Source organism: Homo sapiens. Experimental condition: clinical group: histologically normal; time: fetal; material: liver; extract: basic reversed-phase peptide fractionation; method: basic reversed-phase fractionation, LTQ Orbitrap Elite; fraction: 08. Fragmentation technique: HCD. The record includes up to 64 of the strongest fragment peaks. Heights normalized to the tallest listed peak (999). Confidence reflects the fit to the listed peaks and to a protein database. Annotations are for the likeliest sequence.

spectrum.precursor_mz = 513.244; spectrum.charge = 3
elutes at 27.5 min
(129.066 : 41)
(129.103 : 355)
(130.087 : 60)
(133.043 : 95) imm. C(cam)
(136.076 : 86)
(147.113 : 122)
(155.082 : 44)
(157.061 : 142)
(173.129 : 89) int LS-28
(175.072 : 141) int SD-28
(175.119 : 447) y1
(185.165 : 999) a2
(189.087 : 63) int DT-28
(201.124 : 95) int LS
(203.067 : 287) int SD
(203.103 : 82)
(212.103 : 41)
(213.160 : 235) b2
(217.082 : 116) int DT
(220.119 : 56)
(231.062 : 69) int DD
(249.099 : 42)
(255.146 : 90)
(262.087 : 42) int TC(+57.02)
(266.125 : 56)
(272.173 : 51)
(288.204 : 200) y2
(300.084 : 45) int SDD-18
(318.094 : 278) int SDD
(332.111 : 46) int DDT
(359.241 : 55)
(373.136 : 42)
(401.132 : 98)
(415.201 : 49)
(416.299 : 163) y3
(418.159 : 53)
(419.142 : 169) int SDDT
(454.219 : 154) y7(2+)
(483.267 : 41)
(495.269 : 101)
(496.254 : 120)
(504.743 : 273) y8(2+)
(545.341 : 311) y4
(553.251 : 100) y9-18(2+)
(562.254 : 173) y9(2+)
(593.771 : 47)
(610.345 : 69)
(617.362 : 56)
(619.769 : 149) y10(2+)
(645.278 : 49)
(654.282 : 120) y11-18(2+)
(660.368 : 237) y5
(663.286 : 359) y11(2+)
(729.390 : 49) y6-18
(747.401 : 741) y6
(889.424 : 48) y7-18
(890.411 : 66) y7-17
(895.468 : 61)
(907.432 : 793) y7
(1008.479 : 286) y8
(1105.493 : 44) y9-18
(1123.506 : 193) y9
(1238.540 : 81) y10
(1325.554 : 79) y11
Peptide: VLSDDTC(+57.02)SDEKIR
Chance of being right: 99%
Other possibilities: nothing close
Chemical formula: C61H104N18O26S
Calculated monoisotopic mass: 1536.7090 Da
Protein: Transitional endoplasmic reticulum ATPase (VCP, P55072)
Position in protein: 71-83
Order taken from the database: V1-L2